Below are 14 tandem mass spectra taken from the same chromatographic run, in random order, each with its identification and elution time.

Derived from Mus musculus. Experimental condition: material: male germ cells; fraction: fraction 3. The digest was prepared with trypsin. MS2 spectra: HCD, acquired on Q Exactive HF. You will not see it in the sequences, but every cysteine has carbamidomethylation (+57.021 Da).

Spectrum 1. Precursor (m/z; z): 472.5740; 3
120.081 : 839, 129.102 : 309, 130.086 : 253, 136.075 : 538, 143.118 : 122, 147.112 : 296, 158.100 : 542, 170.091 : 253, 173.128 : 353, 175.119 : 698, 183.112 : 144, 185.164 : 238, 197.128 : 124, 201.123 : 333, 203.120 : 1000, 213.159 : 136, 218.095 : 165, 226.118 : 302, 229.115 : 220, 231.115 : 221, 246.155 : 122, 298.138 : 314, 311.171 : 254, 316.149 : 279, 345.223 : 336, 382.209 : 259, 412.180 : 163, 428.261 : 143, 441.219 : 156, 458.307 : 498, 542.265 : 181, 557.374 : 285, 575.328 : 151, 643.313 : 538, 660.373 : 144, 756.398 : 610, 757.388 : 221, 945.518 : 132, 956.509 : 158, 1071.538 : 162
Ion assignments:
| m/z | ion |
|---|---|
| 175.119 | y1+ |
| 246.155 | y2+ |
| 345.223 | y3+ |
| 458.307 | y4+ |
| 557.374 | y5+ |
| 945.518 | y9+ |
| 218.095 | a2+ |
Best candidate: NMPQADAMVLVAR
Est. probability: 0.99
Other possibilities: none
Recorded at 61.6 min

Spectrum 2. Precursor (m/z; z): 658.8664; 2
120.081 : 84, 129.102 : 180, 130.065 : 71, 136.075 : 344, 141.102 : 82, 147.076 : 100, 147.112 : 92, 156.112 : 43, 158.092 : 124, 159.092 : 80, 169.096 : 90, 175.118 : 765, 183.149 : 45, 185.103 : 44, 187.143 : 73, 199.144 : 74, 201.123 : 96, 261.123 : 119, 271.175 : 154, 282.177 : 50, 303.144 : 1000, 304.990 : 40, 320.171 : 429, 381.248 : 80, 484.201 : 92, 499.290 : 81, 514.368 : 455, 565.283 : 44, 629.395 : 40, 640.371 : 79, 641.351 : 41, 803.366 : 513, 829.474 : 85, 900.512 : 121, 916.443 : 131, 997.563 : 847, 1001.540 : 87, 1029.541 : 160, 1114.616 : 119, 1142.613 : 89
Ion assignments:
| m/z | ion |
|---|---|
| 175.118 | y1+ |
| 514.368 | y4+ |
| 629.395 | y5+ |
| 829.474 | y7+ |
| 900.512 | y8+ |
| 997.563 | y9+ |
| 499.290 | y9++ |
| 320.171 | b2+ |
| 803.366 | b7+ |
| 916.443 | b8+ |
| 1029.541 | b9+ |
| 1142.613 | b10+ |
| 158.092 | y1-NH3+ |
| 271.175 | y2-NH3+ |
| 303.144 | b2-NH3+ |
| 1001.540 | a9+ |
| 1114.616 | a10+ |
| 141.102 | internal PA-CO |
| 169.096 | internal PA |
| 484.201 | internal PAAED |
| 136.075 | Y immonium |
Best candidate: YRPAAEDILLR
Est. probability: 0.99
Other possibilities: none
Recorded at 51.5 min

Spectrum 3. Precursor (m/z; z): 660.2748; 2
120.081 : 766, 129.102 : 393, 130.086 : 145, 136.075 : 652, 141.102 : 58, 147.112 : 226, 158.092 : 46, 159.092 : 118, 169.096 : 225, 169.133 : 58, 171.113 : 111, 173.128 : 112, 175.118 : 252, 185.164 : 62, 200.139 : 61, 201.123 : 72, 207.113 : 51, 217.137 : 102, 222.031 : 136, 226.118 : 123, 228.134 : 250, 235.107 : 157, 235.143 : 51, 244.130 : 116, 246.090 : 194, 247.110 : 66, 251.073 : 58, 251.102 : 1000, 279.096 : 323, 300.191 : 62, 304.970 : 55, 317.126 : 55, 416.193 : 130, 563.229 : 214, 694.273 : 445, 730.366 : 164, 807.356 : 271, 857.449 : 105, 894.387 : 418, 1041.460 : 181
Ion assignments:
| m/z | ion |
|---|---|
| 175.118 | y1+ |
| 563.229 | y4+ |
| 694.273 | y5+ |
| 807.356 | y6+ |
| 894.387 | y7+ |
| 1041.460 | y8+ |
| 279.096 | b2+ |
| 158.092 | y1-NH3+ |
| 251.102 | a2+ |
| 173.128 | internal SL-CO |
| 201.123 | internal SL |
| 207.113 | internal FS-CO |
| 235.107 | internal FS |
| 246.090 | internal MN |
| 120.081 | F immonium |
| 136.075 | Y immonium |
Best candidate: DYFSLMNCNR
Est. probability: 0.99
Other possibilities: none
Recorded at 64.2 min

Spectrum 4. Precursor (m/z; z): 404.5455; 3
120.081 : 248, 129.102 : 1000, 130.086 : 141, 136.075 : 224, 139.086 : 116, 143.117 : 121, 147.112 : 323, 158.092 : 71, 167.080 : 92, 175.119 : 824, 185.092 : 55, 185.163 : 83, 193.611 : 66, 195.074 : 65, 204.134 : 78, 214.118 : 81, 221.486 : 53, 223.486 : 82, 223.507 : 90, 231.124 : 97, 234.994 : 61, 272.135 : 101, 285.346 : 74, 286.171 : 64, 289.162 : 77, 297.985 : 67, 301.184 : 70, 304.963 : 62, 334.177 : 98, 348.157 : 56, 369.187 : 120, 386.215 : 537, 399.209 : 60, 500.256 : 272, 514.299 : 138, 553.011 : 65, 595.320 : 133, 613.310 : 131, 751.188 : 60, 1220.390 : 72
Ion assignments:
| m/z | ion |
|---|---|
| 175.119 | y1+ |
| 289.162 | y2+ |
| 386.215 | y3+ |
| 193.611 | y3++ |
| 500.256 | y4+ |
| 613.310 | b5+ |
| 158.092 | y1-NH3+ |
| 272.135 | y2-NH3+ |
| 369.187 | y3-NH3+ |
| 348.157 | internal FEA |
| 120.081 | F immonium |
Best candidate: KHFEAVNPNR
Est. probability: 0.99
Other possibilities: none
Recorded at 15.3 min

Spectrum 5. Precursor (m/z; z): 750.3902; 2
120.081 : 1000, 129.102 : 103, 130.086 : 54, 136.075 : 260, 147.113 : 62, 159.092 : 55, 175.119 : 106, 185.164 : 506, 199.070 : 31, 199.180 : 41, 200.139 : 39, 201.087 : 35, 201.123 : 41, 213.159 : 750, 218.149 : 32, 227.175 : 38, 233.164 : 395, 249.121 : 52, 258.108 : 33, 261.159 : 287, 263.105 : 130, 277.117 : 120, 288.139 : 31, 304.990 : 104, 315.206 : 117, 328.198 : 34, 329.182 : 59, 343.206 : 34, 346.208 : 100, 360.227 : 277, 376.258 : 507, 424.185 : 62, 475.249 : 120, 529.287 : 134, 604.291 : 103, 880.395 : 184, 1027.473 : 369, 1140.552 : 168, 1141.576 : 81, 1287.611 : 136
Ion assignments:
| m/z | ion |
|---|---|
| 147.113 | y1+ |
| 218.149 | y2+ |
| 346.208 | y3+ |
| 475.249 | y4+ |
| 604.291 | y5+ |
| 880.395 | y7+ |
| 1027.473 | y8+ |
| 1140.552 | y9+ |
| 1287.611 | y10+ |
| 213.159 | b2+ |
| 360.227 | b3+ |
| 129.102 | y1-H2O+ |
| 130.086 | y1-NH3+ |
| 200.139 | y2-H2O+ |
| 201.123 | y2-NH3+ |
| 328.198 | y3-H2O+ |
| 329.182 | y3-NH3+ |
| 185.164 | a2+ |
| 233.164 | internal LF-CO |
| 249.121 | internal FE-CO |
| 258.108 | internal EQ |
| 261.159 | internal LF |
| 277.117 | internal FE |
| 424.185 | internal FEF |
| 120.081 | F immonium |
Best candidate: VLFLFEFEEQAK
Est. probability: 0.99
Other possibilities: none
Recorded at 83.5 min

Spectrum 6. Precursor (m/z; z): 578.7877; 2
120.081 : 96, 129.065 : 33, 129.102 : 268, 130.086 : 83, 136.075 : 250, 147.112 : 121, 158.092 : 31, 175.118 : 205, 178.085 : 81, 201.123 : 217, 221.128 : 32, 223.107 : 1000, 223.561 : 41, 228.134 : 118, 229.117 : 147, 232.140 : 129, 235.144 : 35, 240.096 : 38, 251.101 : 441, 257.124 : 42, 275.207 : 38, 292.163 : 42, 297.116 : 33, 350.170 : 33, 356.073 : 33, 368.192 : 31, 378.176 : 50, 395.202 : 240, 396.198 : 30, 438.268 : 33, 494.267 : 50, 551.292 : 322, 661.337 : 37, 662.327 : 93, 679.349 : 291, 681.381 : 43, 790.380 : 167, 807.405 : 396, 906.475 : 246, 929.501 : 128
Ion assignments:
| m/z | ion |
|---|---|
| 175.118 | y1+ |
| 232.140 | y2+ |
| 395.202 | y3+ |
| 494.267 | y4+ |
| 551.292 | y5+ |
| 679.349 | y6+ |
| 807.405 | y7+ |
| 906.475 | y8+ |
| 251.101 | b2+ |
| 350.170 | b3+ |
| 158.092 | y1-NH3+ |
| 378.176 | y3-NH3+ |
| 662.327 | y6-NH3+ |
| 790.380 | y7-NH3+ |
| 223.107 | a2+ |
| 228.134 | internal VQ |
| 257.124 | internal QQ |
| 136.075 | Y immonium |
Best candidate: SYVQQGVYGR
Est. probability: 0.99
Other possibilities: none
Recorded at 30.3 min

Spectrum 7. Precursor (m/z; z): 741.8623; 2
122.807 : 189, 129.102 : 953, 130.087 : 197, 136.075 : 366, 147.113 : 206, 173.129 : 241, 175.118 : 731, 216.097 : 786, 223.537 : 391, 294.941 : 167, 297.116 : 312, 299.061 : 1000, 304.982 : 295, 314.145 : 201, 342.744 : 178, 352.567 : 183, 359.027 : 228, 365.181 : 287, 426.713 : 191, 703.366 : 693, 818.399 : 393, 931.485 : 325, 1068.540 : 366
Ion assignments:
| m/z | ion |
|---|---|
| 175.118 | y1+ |
| 703.366 | y5+ |
| 818.399 | y6+ |
| 931.485 | y7+ |
| 1068.540 | y8+ |
| 216.097 | b2+ |
| 314.145 | internal NAQ |
Best candidate: TNAQHLDHIMFR
Est. probability: 0.99
Other possibilities: none
Recorded at 39.9 min

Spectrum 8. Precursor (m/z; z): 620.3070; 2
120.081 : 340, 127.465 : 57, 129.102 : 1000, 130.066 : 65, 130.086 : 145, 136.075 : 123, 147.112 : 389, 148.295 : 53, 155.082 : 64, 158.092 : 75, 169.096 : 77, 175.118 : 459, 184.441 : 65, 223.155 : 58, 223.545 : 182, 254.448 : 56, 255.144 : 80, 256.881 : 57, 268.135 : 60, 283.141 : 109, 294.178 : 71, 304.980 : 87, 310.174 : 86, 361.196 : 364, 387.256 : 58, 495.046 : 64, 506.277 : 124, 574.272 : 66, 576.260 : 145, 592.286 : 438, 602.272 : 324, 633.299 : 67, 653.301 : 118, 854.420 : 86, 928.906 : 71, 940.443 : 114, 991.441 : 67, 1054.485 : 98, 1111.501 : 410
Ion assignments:
| m/z | ion |
|---|---|
| 175.118 | y1+ |
| 361.196 | y2+ |
| 653.301 | y4+ |
| 940.443 | y7+ |
| 1054.485 | y8+ |
| 1111.501 | y9+ |
| 158.092 | y1-NH3+ |
| 169.096 | b2-NH3+ |
| 283.141 | b3-NH3+ |
| 136.075 | Y immonium |
Best candidate: KGNSTVYEWR
Est. probability: 0.99
Other possibilities: none
Recorded at 32.6 min

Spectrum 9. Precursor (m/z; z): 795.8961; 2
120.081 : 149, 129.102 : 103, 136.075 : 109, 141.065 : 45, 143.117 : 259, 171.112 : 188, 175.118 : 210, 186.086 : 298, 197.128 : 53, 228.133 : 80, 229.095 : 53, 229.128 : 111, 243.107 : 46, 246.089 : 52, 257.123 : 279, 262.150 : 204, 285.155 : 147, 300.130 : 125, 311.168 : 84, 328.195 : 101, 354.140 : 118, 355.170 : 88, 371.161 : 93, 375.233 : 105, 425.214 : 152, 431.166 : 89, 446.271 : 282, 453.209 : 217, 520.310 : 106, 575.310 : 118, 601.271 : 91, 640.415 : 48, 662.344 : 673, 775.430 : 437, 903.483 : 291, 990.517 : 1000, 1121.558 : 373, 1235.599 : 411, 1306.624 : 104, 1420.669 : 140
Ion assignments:
| m/z | ion |
|---|---|
| 175.118 | y1+ |
| 262.150 | y2+ |
| 375.233 | y3+ |
| 446.271 | y4+ |
| 575.310 | y5+ |
| 662.344 | y6+ |
| 775.430 | y7+ |
| 903.483 | y8+ |
| 990.517 | y9+ |
| 1121.558 | y10+ |
| 1235.599 | y11+ |
| 1306.624 | y12+ |
| 1420.669 | y14+ |
| 171.112 | b2+ |
| 228.133 | b3+ |
| 285.155 | b4+ |
| 601.271 | b7+ |
| 453.209 | b6-NH3+ |
| 143.117 | a2+ |
| 186.086 | internal AN |
| 243.107 | internal GAN |
| 246.089 | internal NM |
| 257.123 | internal AGGA |
| 300.130 | internal GGAN |
Best candidate: VAGGANMSQISEALSR
Est. probability: 0.99
Other possibilities: none
Recorded at 59.6 min

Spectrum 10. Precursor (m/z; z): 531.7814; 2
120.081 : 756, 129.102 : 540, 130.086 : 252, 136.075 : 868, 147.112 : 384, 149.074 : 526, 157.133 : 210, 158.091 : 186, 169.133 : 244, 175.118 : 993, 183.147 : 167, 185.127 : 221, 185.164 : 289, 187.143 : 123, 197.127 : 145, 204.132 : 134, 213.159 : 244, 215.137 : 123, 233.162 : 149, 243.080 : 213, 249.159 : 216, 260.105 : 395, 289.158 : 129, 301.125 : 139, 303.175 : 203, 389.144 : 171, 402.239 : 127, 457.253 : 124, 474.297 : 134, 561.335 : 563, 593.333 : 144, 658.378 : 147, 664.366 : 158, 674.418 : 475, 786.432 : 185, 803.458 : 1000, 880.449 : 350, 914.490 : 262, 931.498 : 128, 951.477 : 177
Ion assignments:
| m/z | ion |
|---|---|
| 175.118 | y1+ |
| 474.297 | y4+ |
| 561.335 | y5+ |
| 674.418 | y6+ |
| 803.458 | y7+ |
| 402.239 | y7++ |
| 260.105 | b2+ |
| 389.144 | b3+ |
| 158.091 | y1-NH3+ |
| 786.432 | y7-NH3+ |
| 914.490 | y8-NH3+ |
| 457.253 | y8-H2O++ |
| 243.080 | b2-NH3+ |
| 185.164 | internal LV-CO |
| 213.159 | internal LV |
Best candidate: MQEISSLVR
Est. probability: 0.99
Other possibilities: none
Recorded at 47.4 min

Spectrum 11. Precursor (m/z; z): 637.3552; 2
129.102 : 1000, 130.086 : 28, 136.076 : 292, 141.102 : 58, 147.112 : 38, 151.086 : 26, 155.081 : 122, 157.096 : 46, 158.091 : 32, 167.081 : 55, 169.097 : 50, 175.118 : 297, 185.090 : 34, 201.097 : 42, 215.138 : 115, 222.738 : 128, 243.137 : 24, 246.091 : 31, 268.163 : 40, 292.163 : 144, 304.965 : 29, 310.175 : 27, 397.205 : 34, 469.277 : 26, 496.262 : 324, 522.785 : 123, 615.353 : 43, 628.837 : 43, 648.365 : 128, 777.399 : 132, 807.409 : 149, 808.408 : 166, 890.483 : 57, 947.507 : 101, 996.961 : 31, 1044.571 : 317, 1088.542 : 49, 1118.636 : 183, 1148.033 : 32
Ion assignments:
| m/z | ion |
|---|---|
| 175.118 | y1+ |
| 648.365 | y6+ |
| 777.399 | y7+ |
| 890.483 | y8+ |
| 947.507 | y9+ |
| 1044.571 | y10+ |
| 522.785 | y10++ |
| 158.091 | y1-NH3+ |
| 310.175 | b3-NH3+ |
| 628.837 | p-NH3++ |
| 268.163 | internal PGL |
| 397.205 | internal PGLE |
Best candidate: KTPGLESTATIR
Est. probability: 0.99
Other possibilities: none
Recorded at 29.4 min

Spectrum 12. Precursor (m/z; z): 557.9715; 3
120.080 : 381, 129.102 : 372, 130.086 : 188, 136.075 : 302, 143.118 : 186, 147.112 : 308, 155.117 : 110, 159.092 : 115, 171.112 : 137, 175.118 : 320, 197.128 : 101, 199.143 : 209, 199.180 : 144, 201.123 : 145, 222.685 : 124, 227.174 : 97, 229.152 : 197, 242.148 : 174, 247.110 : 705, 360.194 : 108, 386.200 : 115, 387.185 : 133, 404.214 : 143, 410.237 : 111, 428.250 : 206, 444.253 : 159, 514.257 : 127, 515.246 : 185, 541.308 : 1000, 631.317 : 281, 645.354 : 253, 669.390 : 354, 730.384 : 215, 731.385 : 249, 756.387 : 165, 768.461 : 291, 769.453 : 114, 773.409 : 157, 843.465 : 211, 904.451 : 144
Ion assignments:
| m/z | ion |
|---|---|
| 147.112 | y1+ |
| 404.214 | y3+ |
| 645.354 | y5+ |
| 773.409 | y6+ |
| 904.451 | y7+ |
| 428.250 | b4+ |
| 669.390 | b6+ |
| 768.461 | b7+ |
| 129.102 | y1-H2O+ |
| 130.086 | y1-NH3+ |
| 386.200 | y3-H2O+ |
| 387.185 | y3-NH3+ |
| 514.257 | y4-H2O+ |
| 515.246 | y4-NH3+ |
| 756.387 | y6-NH3+ |
| 410.237 | b4-H2O+ |
Best candidate: KGLELQVMQLQQEK
Est. probability: 0.99
Other possibilities: none
Recorded at 57.6 min

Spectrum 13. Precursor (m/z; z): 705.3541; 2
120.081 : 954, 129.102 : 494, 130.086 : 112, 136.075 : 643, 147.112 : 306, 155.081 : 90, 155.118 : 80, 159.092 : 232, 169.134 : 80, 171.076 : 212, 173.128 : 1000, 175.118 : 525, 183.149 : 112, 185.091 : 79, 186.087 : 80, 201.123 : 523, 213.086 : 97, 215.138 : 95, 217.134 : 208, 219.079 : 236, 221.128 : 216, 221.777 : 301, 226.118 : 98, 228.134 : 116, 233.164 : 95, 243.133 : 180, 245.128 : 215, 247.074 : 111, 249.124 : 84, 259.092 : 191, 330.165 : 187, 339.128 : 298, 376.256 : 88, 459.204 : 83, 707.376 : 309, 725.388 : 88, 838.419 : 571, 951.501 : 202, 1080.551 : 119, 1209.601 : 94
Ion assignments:
| m/z | ion |
|---|---|
| 175.118 | y1+ |
| 707.376 | y6+ |
| 838.419 | y7+ |
| 951.501 | y8+ |
| 1080.551 | y9+ |
| 1209.601 | y10+ |
| 201.123 | b2+ |
| 330.165 | b3+ |
| 459.204 | b4+ |
| 245.128 | y2-NH3+ |
| 173.128 | a2+ |
| 215.138 | internal LE-CO |
| 228.134 | internal LN |
| 243.133 | internal LE |
| 259.092 | internal EE |
| 120.081 | F immonium |
Best candidate: SLEEIMALNFSR
Est. probability: 0.99
Other possibilities: none
Recorded at 79.4 min

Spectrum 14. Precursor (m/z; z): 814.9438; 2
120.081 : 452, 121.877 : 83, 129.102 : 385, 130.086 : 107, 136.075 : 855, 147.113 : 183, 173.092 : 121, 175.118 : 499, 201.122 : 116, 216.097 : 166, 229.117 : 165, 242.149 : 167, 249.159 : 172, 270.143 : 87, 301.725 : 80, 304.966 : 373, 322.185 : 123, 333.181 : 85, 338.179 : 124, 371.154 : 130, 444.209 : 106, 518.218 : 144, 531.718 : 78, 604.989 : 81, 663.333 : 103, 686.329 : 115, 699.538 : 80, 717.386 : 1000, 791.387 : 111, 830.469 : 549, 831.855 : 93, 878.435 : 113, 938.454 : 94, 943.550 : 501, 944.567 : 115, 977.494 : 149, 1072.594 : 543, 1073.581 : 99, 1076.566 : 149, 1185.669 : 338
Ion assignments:
| m/z | ion |
|---|---|
| 175.118 | y1+ |
| 333.181 | y3+ |
| 717.386 | y7+ |
| 830.469 | y8+ |
| 943.550 | y9+ |
| 1072.594 | y10+ |
| 1185.669 | y11+ |
| 229.117 | b2+ |
| 444.209 | b4+ |
| 686.329 | b6+ |
| 201.122 | a2+ |
| 216.097 | internal SQ |
| 242.149 | internal QL |
Best candidate: LDSQLEILPSSLSAR
Est. probability: 0.99
Other possibilities: none
Recorded at 71.5 min